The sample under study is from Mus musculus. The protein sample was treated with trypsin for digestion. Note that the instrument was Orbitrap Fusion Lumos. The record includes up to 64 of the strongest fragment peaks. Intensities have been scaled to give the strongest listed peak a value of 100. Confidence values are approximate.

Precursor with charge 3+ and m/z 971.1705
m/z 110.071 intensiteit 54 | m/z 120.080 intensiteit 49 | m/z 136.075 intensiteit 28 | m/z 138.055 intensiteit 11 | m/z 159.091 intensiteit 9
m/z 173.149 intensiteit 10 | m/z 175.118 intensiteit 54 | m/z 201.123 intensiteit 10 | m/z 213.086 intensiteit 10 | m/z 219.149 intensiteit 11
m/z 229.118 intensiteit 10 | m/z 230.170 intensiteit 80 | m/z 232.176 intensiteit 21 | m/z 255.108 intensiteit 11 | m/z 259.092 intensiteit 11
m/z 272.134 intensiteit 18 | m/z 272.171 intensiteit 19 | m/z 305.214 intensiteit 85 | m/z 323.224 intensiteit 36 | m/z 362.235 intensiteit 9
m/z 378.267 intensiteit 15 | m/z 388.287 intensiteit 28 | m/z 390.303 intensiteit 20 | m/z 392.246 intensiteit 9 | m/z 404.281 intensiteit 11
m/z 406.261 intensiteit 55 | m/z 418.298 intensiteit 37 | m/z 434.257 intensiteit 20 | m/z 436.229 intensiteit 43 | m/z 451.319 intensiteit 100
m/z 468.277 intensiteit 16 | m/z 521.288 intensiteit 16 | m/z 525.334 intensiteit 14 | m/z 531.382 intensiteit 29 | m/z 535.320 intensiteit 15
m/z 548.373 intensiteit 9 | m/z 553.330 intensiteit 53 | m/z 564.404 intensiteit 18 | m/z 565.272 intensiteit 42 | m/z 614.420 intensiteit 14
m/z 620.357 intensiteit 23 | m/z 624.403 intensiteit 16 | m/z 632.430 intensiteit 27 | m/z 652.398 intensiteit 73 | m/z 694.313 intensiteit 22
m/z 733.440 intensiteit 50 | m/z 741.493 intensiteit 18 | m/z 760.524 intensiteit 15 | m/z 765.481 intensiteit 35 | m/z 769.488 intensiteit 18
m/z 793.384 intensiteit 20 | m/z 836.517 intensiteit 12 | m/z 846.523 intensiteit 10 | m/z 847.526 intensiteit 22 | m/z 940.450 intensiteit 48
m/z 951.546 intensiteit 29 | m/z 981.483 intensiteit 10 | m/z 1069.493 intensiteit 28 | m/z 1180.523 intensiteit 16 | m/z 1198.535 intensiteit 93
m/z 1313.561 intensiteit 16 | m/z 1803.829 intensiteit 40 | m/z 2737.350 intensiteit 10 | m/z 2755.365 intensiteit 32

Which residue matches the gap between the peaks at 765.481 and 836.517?
The peaks are 71.036 apart, matching alanine (A) with residue mass 71.037.

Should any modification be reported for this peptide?
Yes, the following: a TMTpro tag on the N-terminus and a TMTpro tag on K9.

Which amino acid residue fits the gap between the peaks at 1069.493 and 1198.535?
The step is 129.042; glutamate (E) has residue mass 129.043 and matches it.

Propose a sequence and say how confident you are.
(tmtpro)-TFVLADTNK(tmtpro)DEEFVEEFNR 99%

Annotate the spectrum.
immonium F = 120.080; y1 = 175.118; int VE-CO = 201.123; int VE = 229.118; int EE = 259.092; y2-NH3 = 272.134; intact tag = 305.214; a1 = 378.267; b1 = 406.261; y3 = 436.229; a2 = 525.334; b2-H2O = 535.320; b2 = 553.330; y4 = 565.272; a3 = 624.403; b3 = 652.398; y5 = 694.313; b4 = 765.481; y6 = 793.384; b5 = 836.517; y7 = 940.450; b6 = 951.546; y8 = 1069.493; y9-H2O = 1180.523; y9 = 1198.535; y10 = 1313.561

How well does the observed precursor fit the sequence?
Referenced to the computed m/z of 971.1705, the error is 0.0 ppm.

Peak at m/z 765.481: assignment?
At m/z 765.481: b4, corresponding to the first 4 residues (TFVL), charge 1+.

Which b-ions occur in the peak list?
b1, b2, b3, b4, b5 and b6.